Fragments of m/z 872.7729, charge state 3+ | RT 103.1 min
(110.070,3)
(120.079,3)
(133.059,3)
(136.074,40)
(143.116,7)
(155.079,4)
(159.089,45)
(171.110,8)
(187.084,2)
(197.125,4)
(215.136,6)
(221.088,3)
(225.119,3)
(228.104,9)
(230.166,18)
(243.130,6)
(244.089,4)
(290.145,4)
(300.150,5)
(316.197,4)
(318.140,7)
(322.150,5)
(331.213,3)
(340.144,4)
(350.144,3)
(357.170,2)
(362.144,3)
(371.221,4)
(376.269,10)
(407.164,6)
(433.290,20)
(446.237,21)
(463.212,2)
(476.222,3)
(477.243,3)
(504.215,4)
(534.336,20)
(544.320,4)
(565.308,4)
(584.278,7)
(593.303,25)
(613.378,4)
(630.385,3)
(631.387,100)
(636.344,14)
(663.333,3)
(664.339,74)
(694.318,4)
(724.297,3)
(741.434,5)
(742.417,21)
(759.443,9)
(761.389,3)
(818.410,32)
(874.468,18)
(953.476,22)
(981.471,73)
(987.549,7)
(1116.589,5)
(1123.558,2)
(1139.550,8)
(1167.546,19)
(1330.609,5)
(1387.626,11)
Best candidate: (+229.16)-TDFAPGYWYGIELDQPTGK(+229.16) - secure
Mods: a TMT 6/10/11-plex tag on the N-terminus and a TMT 6/10/11-plex tag on K19 | Chemical formula: C117[13C]8H180N24[15N]2O35 | Theoretical neutral mass: 2615.3313 Da | Matched intensity: 92% | Cleavages seen: 18 of 18 | Neutral mass: 2615.297 Da
Fragment assignments:
(110.070,3) <n/a>
(120.079,3) <F immonium>
(133.059,3) <n/a>
(136.074,40) <Y immonium>
(143.116,7) <internal GI-CO>
(155.079,4) <internal PG>
(159.089,45) <W immonium>
(171.110,8) <internal GI>
(187.084,2) <n/a>
(197.125,4) <n/a>
(215.136,6) <internal IE-CO>
(221.088,3) <internal GY>
(225.119,3) <internal IE-H2O>
(228.104,9) <n/a>
(230.166,18) <intact tag>
(243.130,6) <internal IE>
(244.089,4) <internal DQ>
(290.145,4) <n/a>
(300.150,5) <internal GIE>
(316.197,4) <y4²⁺>
(318.140,7) <internal PGY>
(322.150,5) <internal YW-CO>
(331.213,3) <b1>
(340.144,4) <n/a>
(350.144,3) <internal YW>
(357.170,2) <internal LDQ>
(362.144,3) <n/a>
(371.221,4) <y5-H2O²⁺>
(376.269,10) <y1>
(407.164,6) <internal GYW>
(433.290,20) <y2>
(446.237,21) <b2>
(463.212,2) <internal YGIE>
(476.222,3) <n/a>
(477.243,3) <n/a>
(504.215,4) <internal PGYW>
(534.336,20) <y3>
(544.320,4) <n/a>
(565.308,4) <a3>
(584.278,7) <n/a>
(593.303,25) <b3>
(613.378,4) <y4-H2O>
(630.385,3) <n/a>
(631.387,100) <y4>
(636.344,14) <a4>
(663.333,3) <n/a>
(664.339,74) <b4>
(694.318,4) <n/a>
(724.297,3) <internal PGYWYG>
(741.434,5) <y5-H2O>
(742.417,21) <y5-NH3>
(759.443,9) <y5>
(761.389,3) <b5>
(818.410,32) <b6>
(874.468,18) <y6>
(953.476,22) <a7>
(981.471,73) <b7>
(987.549,7) <y7>
(1116.589,5) <y8>
(1123.558,2) <n/a>
(1139.550,8) <a8>
(1167.546,19) <b8>
(1330.609,5) <b9>
(1387.626,11) <b10>

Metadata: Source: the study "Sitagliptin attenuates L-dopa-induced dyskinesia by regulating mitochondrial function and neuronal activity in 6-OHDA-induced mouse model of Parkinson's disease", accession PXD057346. Sample from Mus musculus. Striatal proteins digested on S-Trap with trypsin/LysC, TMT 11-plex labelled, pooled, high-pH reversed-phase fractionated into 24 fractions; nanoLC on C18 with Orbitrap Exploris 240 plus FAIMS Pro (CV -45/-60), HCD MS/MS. Sample details: run type: fraction series; material: striatum; mixed conditions: vehicle + L-dopa and sitagliptin + L-dopa; fraction: fraction 03. The peptides result from digestion with trypsin. Acquisition details: instrument Orbitrap Exploris 240, fragmentation HCD.